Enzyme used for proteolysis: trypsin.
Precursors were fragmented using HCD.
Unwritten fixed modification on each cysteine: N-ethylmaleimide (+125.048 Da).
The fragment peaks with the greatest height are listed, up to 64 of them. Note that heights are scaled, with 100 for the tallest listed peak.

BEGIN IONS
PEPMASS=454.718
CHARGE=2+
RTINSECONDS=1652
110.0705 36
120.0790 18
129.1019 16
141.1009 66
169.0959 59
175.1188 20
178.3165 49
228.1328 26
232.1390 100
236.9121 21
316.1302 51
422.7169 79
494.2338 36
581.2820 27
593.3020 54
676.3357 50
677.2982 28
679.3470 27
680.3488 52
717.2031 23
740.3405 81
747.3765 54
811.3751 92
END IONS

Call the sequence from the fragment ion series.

With a charge of 2+, the precursor at m/z 454.718 amounts to 907.421 Da as a neutral molecule.

The y-ion series, read from the C-terminus, with a start of 19.018 (water plus a proton):
y1 175.1188: +156.1010 = R
y2 232.1390: +57.0202 = G
y4 494.2338: +262.0948 = tentatively D + F, or M + M, order unknown
y5 593.3020: +99.0682 = V
y6 740.3405: +147.0385 = M(+15.99)
y7 811.3751: +71.0346 = A
The last y ion falls 97.05 short of MH+, which corresponds to P

The b series goes from the N-terminus, and its starting value is a proton (1.007):
b2 169.0959: +168.0886 = tentatively A + P, order unknown
b3 316.1302: +147.0343 = M(+15.99)
b? 677.2982: +361.1680 = unidentified residues
End of the b ladder to MH+ - H2O: 213.12 = tentatively G + R, or N + V, order unknown

These steps get as far as PAM(ox)V[262.0948 Da]GR, leaving the gaps open.

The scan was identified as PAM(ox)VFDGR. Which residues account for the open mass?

262.0948 = FD (calculated 262.095)
The whole peptide comes to 907.422 Da, against 907.421 measured.

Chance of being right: 0.99
Annotation: y1 = 175.1188, y2 = 232.1390, y4 = 494.2338, y5 = 593.3020, y6 = 740.3405, y7 = 811.3751, b2 = 169.0959, b3 = 316.1302, b6 = 677.2982, y6-CH4SO = 676.3357, y7-CH4SO = 747.3765, a2 = 141.1009, parent-CH4SO++ = 422.7169, immonium F = 120.0790